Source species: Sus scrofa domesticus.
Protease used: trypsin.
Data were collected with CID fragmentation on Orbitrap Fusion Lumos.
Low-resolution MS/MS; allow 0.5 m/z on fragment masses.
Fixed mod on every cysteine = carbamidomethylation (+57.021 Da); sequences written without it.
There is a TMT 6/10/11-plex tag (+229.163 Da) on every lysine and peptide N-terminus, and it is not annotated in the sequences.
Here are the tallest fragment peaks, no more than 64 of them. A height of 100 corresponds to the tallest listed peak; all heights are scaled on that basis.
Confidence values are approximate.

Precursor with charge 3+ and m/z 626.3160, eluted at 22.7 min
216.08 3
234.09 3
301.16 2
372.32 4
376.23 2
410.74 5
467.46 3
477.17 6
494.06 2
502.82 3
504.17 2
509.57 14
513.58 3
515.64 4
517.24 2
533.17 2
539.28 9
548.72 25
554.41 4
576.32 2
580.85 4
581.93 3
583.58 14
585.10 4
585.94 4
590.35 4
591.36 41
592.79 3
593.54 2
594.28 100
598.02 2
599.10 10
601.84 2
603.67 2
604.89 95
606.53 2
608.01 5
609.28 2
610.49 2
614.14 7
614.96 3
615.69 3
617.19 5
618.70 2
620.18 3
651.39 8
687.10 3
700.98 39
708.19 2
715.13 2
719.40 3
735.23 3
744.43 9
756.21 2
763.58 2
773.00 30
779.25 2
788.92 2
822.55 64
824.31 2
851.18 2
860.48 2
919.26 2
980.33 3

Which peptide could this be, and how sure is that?
ASSHHAPSPEAVSGVQS, 99%

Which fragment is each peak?
ion	m/z
y2-H2O+	216.08
y2+	234.09
y5+	477.17
b8++	502.82
b15+++	548.72
y6+	576.32
b16+++	591.36
b4-H2O+	594.28
b11++	651.39
b12++	700.98
b13++	744.43
b14++	773.00
y16++	788.92
b15++	822.55

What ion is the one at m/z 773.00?
m/z 773.00 is labelled b14++, which refers to the first 14 residues (ASSHHAPSPEAVSG), charge 2+.

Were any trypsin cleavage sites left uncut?
It has none.

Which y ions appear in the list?
y2, y5, y6 and y16.

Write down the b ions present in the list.
b8, b11, b12, b13, b14, b15 and b16.